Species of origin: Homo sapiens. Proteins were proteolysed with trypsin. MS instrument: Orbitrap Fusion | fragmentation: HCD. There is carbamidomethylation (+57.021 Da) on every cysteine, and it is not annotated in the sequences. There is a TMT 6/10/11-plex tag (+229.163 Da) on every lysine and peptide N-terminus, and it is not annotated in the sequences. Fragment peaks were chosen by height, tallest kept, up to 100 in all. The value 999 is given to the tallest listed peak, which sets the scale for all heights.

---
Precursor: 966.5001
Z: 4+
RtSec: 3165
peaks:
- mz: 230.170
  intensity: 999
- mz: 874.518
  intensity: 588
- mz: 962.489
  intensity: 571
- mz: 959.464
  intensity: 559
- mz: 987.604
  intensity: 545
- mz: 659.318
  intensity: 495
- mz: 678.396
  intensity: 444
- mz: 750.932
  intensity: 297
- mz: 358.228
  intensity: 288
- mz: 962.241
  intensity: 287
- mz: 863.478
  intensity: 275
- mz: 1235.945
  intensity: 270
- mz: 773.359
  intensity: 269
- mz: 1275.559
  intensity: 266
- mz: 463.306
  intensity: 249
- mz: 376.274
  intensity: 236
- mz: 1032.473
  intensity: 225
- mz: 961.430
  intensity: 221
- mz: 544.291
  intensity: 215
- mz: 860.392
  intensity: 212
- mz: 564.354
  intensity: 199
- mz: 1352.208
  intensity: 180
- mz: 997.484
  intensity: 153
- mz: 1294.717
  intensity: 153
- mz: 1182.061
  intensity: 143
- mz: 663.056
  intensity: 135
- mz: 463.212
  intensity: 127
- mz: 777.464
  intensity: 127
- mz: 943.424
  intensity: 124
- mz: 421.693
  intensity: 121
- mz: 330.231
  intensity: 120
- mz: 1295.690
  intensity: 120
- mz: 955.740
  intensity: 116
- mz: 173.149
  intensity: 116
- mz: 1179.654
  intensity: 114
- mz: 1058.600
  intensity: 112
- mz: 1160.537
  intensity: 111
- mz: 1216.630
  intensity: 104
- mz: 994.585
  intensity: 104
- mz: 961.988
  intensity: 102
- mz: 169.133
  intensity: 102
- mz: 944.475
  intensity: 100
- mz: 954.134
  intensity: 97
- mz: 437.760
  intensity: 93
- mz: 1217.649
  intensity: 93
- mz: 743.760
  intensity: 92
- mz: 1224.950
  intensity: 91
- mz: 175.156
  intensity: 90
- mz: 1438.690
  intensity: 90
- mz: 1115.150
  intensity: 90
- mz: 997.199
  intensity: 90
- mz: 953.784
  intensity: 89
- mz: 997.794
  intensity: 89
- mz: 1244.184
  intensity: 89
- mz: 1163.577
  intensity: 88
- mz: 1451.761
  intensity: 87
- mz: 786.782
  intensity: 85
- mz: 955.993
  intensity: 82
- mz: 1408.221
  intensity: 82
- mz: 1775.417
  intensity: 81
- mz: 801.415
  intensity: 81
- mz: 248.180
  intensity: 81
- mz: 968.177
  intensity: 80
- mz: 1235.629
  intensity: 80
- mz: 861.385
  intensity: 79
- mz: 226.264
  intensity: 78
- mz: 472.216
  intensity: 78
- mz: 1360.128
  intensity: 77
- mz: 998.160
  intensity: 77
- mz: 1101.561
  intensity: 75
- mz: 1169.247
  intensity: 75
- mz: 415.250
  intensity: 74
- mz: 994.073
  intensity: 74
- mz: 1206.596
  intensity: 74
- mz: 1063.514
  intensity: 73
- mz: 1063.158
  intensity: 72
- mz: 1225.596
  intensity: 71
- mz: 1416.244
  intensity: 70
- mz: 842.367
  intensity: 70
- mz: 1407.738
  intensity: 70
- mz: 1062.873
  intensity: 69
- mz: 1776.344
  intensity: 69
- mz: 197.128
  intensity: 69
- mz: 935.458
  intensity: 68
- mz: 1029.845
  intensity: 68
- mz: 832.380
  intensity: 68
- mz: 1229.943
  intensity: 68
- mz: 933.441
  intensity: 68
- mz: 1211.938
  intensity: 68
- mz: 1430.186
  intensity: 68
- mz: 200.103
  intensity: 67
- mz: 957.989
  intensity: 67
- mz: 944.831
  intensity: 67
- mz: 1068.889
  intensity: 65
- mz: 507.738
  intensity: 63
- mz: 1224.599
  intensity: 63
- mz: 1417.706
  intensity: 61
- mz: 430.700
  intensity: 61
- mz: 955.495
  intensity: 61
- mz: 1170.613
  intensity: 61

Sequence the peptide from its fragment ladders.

The neutral mass of the precursor (m/z 966.5001, 4+) is 3861.971 Da.

y ions, from the C-terminus, starting at water plus a proton (19.018):
y1 376.274: +357.256 = K(+229.16)
y2 463.306: +87.032 = S
y3 564.354: +101.048 = T
y4 678.396: +114.042 = N
y5 777.464: +99.068 = V
y6 874.518: +97.054 = P
y7 987.604: +113.086 = L/I
MH+ - last y ion: 2875.37 = a gap of unknown composition

Beginning at a proton (1.007), read the b ions from the N-terminus:
b1 358.228: +357.221 = Q with the terminal +229.16
b2 415.250: +57.022 = G
b3 544.291: +129.041 = E
b4 659.318: +115.027 = D
b5 773.359: +114.041 = N
b6 860.392: +87.033 = S
b7 961.430: +101.038 = T
b8 1032.473: +71.043 = A
b9 1160.537: +128.064 = Q
b10 1275.559: +115.022 = D

Across the two ladders, b 1275.559 to the complement of y 987.604: 1600.82 = a gap of unknown composition

The steps fix QGEDNSTAQD<gap 1600.82>LPVNTSK, where a mass stands for residues that they leave open. Each L may be isoleucine.

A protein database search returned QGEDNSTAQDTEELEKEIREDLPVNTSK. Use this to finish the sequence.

1600.82 = TEELEK(tmt)EIRED (calculated 1600.815)
The whole peptide comes to 3861.969 Da, against 3861.971 measured.

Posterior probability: 99%
Matched peaks: 376.274 [y1], 463.306 [y2], 564.354 [y3], 678.396 [y4], 777.464 [y5], 874.518 [y6], 437.760 [y6(2+)], 987.604 [y7], 750.932 [y11(2+)], 994.073 [y13(2+)], 663.056 [y13(3+)], 1058.600 [y14(2+)], 1115.150 [y15(2+)], 743.760 [y15(3+)], 1179.654 [y16(2+)], 786.782 [y16(3+)], 1244.184 [y17(2+)], 1294.717 [y18(2+)], 863.478 [y18(3+)], 1352.208 [y19(2+)], 1416.244 [y20(2+)], 1451.761 [y21(2+)], 968.177 [y21(3+)], 1068.889 [y24(3+)], 1169.247 [y27(3+)], 358.228 [b1], 415.250 [b2], 544.291 [b3], 659.318 [b4], 773.359 [b5], 860.392 [b6], 961.430 [b7], 1032.473 [b8], 1160.537 [b9], 1275.559 [b10], 1182.061 [b17(2+)], 1438.690 [b21(2+)], 959.464 [b21(3+)], 1407.738 [y20-17(2+)], 943.424 [b7-18], 1430.186 [b21-17(2+)], 330.231 [a1], 933.441 [a7], 961.988 [prec-18(4+)], 962.241 [prec-17(4+)], 169.133 [internal PV-28], 197.128 [internal PV], 200.103 [internal AQ], 230.170 [tag ion], 962.489 [prec-17(4+) isotope]